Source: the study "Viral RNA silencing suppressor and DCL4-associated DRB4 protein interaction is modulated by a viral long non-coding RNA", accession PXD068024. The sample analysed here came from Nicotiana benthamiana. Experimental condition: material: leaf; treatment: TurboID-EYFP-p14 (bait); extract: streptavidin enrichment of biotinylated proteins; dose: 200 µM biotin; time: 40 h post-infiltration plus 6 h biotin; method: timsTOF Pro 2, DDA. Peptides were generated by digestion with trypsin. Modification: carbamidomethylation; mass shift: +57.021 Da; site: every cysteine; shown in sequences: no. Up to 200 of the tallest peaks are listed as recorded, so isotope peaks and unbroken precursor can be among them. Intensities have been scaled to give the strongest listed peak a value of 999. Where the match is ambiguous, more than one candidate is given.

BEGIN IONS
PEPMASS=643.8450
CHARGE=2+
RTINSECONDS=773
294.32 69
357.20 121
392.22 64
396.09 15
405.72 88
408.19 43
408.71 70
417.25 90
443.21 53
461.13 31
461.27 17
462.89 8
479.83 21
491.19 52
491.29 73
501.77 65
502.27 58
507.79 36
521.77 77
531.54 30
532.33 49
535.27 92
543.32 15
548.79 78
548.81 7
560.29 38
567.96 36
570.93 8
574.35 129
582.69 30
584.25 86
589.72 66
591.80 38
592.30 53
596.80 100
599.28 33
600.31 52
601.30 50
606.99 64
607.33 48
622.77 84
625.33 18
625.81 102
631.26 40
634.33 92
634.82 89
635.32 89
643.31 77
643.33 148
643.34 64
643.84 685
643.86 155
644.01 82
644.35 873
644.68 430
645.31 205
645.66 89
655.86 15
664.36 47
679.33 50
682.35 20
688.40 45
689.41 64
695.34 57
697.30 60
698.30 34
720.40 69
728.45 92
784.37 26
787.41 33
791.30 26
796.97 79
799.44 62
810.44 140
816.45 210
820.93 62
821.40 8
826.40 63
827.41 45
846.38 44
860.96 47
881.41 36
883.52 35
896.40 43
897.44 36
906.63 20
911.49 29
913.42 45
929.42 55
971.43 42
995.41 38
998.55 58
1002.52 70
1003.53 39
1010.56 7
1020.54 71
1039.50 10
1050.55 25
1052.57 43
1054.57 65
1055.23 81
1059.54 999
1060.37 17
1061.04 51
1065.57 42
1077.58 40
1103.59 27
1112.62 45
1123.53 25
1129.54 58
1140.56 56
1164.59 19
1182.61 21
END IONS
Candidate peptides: {"NIGGEQNLASGVK": 0.90}
Precursor error: +10.0 ppm
Backbone bonds with an ion: 8 of 12
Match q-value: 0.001
Neutral mass: 1285.675 Da
Identified fragments: 461.27 is y5; 501.77 is y10++; 502.27 is y10++ isotope; 521.77 is y11-NH3++; 574.35 is y6; 599.28 is b6; 634.82 is precursor-H2O++; 635.32 is precursor-NH3++; 643.84 is precursor++; 688.40 is y7; 799.44 is y8-NH3; 816.45 is y8; 826.40 is b8; 897.44 is b9; 1002.52 is y10; 1003.53 is y10 isotope; 1059.54 is y11; 1123.53 is b12-NH3; 1140.56 is b12
Probable second peptide in the scan: LVQHENVTVTPHLGASTK/3 at m/z 644.35, with 810.44 is y8; 911.49 is y9; 1010.56 is y10; 1020.54 is b9